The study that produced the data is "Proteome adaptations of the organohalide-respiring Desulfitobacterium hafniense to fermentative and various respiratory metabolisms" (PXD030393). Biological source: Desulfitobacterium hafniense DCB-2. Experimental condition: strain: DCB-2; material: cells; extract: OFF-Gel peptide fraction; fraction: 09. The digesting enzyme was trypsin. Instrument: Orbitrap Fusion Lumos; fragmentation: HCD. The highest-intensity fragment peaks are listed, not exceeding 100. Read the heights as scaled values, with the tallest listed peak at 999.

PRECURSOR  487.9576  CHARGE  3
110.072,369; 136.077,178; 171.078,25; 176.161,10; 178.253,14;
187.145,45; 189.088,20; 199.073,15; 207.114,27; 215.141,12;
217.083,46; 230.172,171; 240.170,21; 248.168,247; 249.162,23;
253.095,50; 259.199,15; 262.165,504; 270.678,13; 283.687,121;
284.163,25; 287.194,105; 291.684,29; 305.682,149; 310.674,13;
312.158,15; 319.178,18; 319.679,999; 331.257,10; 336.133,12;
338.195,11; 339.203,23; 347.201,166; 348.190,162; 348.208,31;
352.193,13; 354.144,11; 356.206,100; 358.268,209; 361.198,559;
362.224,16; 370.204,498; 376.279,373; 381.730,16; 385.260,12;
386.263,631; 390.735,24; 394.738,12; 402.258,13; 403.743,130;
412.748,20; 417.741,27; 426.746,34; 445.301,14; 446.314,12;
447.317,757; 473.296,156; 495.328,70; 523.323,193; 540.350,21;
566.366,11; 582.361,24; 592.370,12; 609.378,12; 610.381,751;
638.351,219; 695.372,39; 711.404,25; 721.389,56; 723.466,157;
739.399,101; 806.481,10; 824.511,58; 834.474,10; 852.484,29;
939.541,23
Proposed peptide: [+229.1629]-GVHDTLYAK[+229.1629]
Match confidence: high, 99%
Close rivals: none in contention
Modifications: a TMT 6/10/11-plex tag on the N-terminus and a TMT 6/10/11-plex tag on K9
Elemental formula: C61[13C]8H110N14[15N]2O18
Explained intensity: 80%
Cleavages seen: 8 of 8
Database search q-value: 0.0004
From protein: DUF554 domain-containing protein (Dhaf_4952, B8G0K8)
Protein positions: 125-133
Precursor neutral mass: 1460.851 Da
Residues the ladder does not order: none
Peak identities:
mz,ion
376.279,y1 +K[+229.1629]
447.317,y2 +A
610.381,y3 +Y
723.466,y4 +L
824.511,y5 +T
939.541,y6 +D
287.194,b1 +[+229.1629]-G
386.263,b2 +V
523.323,b3 +H
262.165,b3++
638.351,b4 +D
319.679,b4++
739.399,b5 +T
370.204,b5++
852.484,b6 +L
426.746,b6++
592.370,y3-H2O
310.674,b4-H2O++
721.389,b5-H2O
361.198,b5-H2O++
834.474,b6-H2O
417.741,b6-H2O++
259.199,a1
358.268,a2
495.328,a3
711.404,a5
187.145,int. TL-CO
189.088,int. DT-CO
199.073,int. DT-H2O
215.141,int. TL
217.083,int. DT
253.095,int. HD
336.133,int. HDT-H2O
354.144,int. HDT
110.072,Imm-H
136.077,Imm-Y
230.172,intact tag